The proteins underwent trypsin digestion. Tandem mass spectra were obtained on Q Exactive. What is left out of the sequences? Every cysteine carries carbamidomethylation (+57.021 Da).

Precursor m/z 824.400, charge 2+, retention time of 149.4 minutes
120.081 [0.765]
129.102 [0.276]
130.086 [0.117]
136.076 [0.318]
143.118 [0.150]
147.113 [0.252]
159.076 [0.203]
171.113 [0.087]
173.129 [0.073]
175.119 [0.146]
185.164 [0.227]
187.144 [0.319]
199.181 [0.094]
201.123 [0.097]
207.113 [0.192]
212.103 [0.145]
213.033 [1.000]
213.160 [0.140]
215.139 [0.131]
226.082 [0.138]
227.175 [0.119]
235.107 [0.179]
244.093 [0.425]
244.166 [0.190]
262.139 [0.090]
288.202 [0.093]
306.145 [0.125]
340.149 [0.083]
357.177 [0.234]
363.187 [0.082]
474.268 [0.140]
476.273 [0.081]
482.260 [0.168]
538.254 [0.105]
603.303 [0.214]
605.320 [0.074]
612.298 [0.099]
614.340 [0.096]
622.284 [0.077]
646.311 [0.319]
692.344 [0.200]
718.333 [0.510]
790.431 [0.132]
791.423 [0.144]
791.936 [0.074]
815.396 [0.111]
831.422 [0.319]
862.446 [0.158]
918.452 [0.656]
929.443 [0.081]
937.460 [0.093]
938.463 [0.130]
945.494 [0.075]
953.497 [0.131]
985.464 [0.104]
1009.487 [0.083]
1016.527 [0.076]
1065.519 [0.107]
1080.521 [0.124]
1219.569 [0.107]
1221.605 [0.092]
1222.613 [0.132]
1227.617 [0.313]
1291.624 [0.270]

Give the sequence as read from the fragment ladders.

The precursor has m/z 824.400 and charge 2+, which gives a neutral mass of 1646.785 Da.

y ladder as read from the C-terminus, with water plus a proton (19.018) as the base:
y1 147.113: +128.095 = K
y2 262.139: +115.026 = D
y3 363.187: +101.048 = T
y4 476.273: +113.086 = L/I
y5 605.320: +129.047 = E
y6 692.344: +87.024 = S
y7 791.423: +99.079 = V
y8 862.446: +71.023 = A
y9 1009.487: +147.041 = M(+15.99)
y10 1080.521: +71.034 = A
y12 1291.624: +211.103 = a mass that would fit N + P
MH+ minus the last y ion: 356.17 = a gap, not read here

The b-ion series, read from the N-terminus, with a start of 1.007 (one proton):
b2 244.093: +243.086 = a mass that would fit D + Q, or E + N, or G + W
b3 357.177: +113.084 = L/I

What the steps support is {243.086}L{211.103}AM(ox)AVSELTDK; they leave the rest open. L is written for L/I.

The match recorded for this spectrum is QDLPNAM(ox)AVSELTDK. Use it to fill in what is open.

QD weighs 243.086, for the gap of 243.086.
PN weighs 211.096, for the gap of 211.103.
Its calculated mass is 1646.782 Da, and the precursor gives 1646.785.

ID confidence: very strong, 99%
Peak labels: 129.102 is y1-H2O, 130.086 is y1-NH3, 147.113 is y1, 226.082 is b2-H2O, 244.093 is b2, 262.139 is y2, 340.149 is b3-NH3, 357.177 is b3, 363.187 is y3, 476.273 is y4, 605.320 is y5, 622.284 is b6-NH3, 646.311 is y12^2, 692.344 is y6, 791.423 is y7, 815.396 is p-H2O^2, 862.446 is y8, 945.494 is y9-CH4SO, 1009.487 is y9, 1016.527 is y10-CH4SO, 1080.521 is y10, 1221.605 is b12-CH4SO, 1222.613 is b12-CH4SO+i, 1227.617 is y12-CH4SO, 1291.624 is y12